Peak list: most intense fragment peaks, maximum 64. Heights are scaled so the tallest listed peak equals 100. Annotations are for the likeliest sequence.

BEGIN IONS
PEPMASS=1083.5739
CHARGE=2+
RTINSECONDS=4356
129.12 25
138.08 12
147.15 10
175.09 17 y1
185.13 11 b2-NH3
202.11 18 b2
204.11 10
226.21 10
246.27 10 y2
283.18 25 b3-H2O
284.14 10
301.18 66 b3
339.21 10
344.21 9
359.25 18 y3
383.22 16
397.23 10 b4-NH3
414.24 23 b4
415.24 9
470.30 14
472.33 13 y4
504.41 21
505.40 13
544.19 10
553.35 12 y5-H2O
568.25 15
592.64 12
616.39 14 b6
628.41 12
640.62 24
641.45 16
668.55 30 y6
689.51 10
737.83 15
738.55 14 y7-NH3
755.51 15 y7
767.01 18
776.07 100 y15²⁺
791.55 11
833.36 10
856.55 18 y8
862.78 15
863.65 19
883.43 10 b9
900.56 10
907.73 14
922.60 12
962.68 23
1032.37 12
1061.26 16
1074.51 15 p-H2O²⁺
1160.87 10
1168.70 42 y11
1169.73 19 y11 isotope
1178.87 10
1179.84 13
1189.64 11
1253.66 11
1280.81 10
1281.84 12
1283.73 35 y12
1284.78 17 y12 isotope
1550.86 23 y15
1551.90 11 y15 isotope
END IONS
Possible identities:
1. NSVLSDPGLDSPQTSPVILAR (0.99)
Modifications: none; Formula: C93H156N26O33; Precursor error: +0.2 ppm; Matched intensity: 53%; Source protein: Rho guanine nucleotide exchange factor 11 (Arhgef11, Q68FM7); Species: Mus musculus; Precursor neutral mass: 2165.133 Da

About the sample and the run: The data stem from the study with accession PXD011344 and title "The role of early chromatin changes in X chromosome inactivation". This sample is of Mus musculus origin. The sample: strain: TX1072 female embryonic stem cell line or derived clone; material: embryonic stem cell nuclear extract; extract: anti-FLAG immunoprecipitation, on-bead digest. Peptides were produced with trypsin as the protease. Acquisition details: instrument Orbitrap Fusion, fragmentation HCD. Fragment tolerance: 0.5 m/z.